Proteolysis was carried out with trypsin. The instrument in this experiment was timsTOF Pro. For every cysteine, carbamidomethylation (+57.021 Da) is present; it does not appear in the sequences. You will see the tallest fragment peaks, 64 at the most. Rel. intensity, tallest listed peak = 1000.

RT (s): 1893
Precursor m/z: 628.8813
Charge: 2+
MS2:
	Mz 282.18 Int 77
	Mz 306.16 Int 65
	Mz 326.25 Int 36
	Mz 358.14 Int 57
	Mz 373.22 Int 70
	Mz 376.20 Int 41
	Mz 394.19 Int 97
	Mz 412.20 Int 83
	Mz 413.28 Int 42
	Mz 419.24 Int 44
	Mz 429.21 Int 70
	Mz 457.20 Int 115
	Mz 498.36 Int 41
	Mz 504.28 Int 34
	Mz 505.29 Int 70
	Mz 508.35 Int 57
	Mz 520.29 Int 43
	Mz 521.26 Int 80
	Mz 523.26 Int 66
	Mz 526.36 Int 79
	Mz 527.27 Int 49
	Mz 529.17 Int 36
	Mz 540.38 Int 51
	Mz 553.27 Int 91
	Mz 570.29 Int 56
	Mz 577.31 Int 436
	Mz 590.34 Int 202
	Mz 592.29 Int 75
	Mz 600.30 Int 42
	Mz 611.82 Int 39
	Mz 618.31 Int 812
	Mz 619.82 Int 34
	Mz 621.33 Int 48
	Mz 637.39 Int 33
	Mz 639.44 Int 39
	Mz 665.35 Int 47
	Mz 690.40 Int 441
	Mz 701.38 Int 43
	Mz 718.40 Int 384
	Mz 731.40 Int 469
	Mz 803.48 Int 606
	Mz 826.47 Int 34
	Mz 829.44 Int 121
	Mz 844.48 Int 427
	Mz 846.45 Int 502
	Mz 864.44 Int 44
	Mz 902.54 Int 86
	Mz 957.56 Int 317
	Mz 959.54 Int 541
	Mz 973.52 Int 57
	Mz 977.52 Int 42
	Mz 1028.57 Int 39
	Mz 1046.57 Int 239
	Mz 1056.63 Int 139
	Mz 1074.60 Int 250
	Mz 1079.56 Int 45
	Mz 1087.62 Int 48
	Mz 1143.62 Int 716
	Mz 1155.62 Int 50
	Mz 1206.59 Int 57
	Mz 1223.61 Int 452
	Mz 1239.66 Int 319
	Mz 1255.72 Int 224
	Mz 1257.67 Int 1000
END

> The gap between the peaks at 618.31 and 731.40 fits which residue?
A residue mass of 113.08, that of leucine or isoleucine (L/I), matches the observed gap of 113.09.

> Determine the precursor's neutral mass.
The neutral mass is 1255.748 Da, from (m/z − 1.00728) × 2.

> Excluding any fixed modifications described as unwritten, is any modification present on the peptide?
Yes, it bears deamidation on N8.

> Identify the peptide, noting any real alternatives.
VTVLLLPN[+0.9840]GTTK - 0.95

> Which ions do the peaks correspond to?
282.18 = b3-H2O, 326.25 = internal-VLL, 413.28 = b4, 508.35 = b5-H2O, 521.26 = y5, 526.36 = b5, 600.30 = y6-H2O, 618.31 = y6, 639.44 = b6, 731.40 = y7, 826.47 = y8-H2O, 844.48 = y8, 957.56 = y9, 1056.63 = y10

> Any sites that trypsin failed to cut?
None.

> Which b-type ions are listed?
b4, b5 and b6.

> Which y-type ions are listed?
y5, y6, y7, y8, y9 and y10.